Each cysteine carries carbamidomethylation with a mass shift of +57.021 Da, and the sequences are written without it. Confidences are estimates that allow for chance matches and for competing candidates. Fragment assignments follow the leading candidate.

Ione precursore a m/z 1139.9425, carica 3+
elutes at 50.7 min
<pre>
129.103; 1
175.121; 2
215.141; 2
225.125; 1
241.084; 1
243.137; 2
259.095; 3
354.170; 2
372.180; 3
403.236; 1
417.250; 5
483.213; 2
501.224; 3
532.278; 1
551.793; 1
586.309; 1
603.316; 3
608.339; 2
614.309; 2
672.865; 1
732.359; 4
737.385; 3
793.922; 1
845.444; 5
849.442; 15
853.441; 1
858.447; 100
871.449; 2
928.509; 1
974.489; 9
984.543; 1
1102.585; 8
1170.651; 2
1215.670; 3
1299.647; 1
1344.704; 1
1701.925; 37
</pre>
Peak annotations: 175.121 (y1); 417.250 (y3); 532.278 (y4); 603.316 (y5); 732.359 (y6); 845.444 (y7); 974.489 (y8); 1102.585 (y9); 551.793 (y9++); 1215.670 (y10); 608.339 (y10++); 1344.704 (y11); 672.865 (y11++); 737.385 (y12++); 793.922 (y13++); 858.447 (y14++); 849.442 (y14-H2O++); 259.095 (a2); 215.141 (internal LT); 225.125 (internal EL-H2O); 243.137 (internal EL); 354.170 (internal ELE-H2O); 372.180 (internal ELE); 501.224 (internal ELEE)
Putative peptide: [Acetyl]-EDTRLKASLLYLTRELEELKEIEADLER
Chance of being right: 90%
Modifications: acetylation on the N-terminus
Calculated monoisotopic mass: 3416.8039 Da
Matched intensity: 77%
Bonds covered: 13 of 27
Observed mass: 3416.806 Da
Order taken from the database: E1-R14, L26-E27

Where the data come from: Derived from Homo sapiens. Precursors were fragmented using HCD.